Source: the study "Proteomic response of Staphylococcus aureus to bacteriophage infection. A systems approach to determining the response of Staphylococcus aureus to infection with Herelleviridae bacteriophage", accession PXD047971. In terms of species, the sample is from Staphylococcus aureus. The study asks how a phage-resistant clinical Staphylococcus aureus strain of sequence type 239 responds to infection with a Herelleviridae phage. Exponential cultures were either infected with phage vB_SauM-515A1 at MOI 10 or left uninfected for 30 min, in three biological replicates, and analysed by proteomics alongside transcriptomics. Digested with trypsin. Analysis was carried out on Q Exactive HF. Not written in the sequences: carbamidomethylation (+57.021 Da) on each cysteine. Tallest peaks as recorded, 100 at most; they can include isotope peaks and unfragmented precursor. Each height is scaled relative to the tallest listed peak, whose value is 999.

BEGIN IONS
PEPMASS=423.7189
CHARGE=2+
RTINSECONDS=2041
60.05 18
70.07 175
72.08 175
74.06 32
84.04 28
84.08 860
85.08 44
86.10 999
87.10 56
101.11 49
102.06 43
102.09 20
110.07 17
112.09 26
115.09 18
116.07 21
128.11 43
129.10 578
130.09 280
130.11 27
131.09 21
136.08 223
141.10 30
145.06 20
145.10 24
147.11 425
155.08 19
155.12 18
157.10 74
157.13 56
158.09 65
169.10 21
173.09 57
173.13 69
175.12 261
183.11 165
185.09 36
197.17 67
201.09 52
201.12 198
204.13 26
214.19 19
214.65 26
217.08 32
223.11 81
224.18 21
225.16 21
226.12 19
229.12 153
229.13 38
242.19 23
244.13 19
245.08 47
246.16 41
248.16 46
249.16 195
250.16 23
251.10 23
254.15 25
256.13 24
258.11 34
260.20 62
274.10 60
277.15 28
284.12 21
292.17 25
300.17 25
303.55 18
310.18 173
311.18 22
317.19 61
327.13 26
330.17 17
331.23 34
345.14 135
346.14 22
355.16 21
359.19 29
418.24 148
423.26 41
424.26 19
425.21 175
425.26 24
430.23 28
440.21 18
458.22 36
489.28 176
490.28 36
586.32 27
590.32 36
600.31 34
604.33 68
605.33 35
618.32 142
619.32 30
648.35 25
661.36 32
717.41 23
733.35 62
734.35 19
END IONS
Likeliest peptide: LDEATAAR
Confidence in the match: confident, 99%
Lower-ranked matches: none
Modifications: none
Chemical formula: C34H59N11O14
Monoisotopic mass: 845.4243 Da
Explained intensity: 33%
Observed mass: 845.423 Da
Assignments:
immonium T: 74.06
immonium E-18: 84.04
immonium L/I: 86.10
immonium L/I+i: 87.10
immonium E: 102.06
immonium R-17: 112.09
y1-17: 158.09
y1: 175.12
a2: 201.12
int(ATA-18): 226.12
b2: 229.12
y2-17: 229.13
int(ATA): 244.13
y2: 246.16
y3-17: 300.17
y3: 317.19
a3: 330.17
y4: 418.24
y5: 489.28
y5+i: 490.28
y6-18: 600.31
y6: 618.32
y6+i: 619.32
y7: 733.35
y7+i: 734.35